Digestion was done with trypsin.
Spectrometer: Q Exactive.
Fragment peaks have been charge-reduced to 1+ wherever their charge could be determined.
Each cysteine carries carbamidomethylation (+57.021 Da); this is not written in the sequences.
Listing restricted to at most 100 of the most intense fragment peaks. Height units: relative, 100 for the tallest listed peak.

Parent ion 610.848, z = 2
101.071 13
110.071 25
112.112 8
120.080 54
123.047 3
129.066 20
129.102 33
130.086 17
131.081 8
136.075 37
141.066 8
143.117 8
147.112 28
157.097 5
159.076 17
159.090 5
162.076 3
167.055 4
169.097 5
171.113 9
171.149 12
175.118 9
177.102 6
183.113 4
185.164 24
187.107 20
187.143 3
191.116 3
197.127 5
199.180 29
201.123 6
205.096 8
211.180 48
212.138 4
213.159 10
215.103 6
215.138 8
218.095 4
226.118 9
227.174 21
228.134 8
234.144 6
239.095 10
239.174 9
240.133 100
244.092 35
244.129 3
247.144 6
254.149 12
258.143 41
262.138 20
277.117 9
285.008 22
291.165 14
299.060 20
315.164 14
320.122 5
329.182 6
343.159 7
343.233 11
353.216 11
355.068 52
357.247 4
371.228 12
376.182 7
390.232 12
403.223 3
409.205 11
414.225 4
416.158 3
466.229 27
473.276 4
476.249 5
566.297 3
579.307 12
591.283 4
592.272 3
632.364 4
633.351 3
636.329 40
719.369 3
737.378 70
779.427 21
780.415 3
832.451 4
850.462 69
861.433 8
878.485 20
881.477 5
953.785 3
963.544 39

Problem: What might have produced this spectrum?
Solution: ASVILTGLGFN(+0.98)K, 0.99

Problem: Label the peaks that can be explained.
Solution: y(1) at 147.112, y(2) at 262.138, y(3) at 409.205, y(4) at 466.229, y(5) at 579.307, y(6) at 636.329, y(7) at 737.378, y(8) at 850.462, y(9) at 963.544, b(2) at 159.076, b(3) at 258.143, b(4) at 371.228, y(1)-H2O at 129.102, y(1)-NH3 at 130.086, y(2)-H2O at 244.129, y(7)-H2O at 719.369, y(8)-H2O at 832.451, y(9)-H2O^2 at 473.276, b(2)-H2O at 141.066, b(3)-H2O at 240.133, b(4)-H2O at 353.216, a(2) at 131.081, a(4) at 343.233, internal GL-CO at 143.117, internal SV-H2O at 169.097, internal GL at 171.113, internal GF-CO at 177.102, internal VI-CO at 185.164, internal SV at 187.107, internal LT-CO at 187.143, internal LT-H2O at 197.127, internal IL-CO at 199.180, internal GF at 205.096, internal VI at 213.159, internal LT at 215.138, internal IL at 227.174, internal GLG at 228.134, internal GFN(+0.98) at 320.122, internal TGLG at 329.182, Imm-F at 120.080

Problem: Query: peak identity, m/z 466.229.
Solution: The ion y(4) accounts for m/z 466.229: the last 4 residues (GFNK), charge 1+.

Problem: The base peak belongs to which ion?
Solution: The peak at m/z 240.133 comes from b(3)-H2O, that is, the first 3 residues (ASV), charge 1+ after loss of water.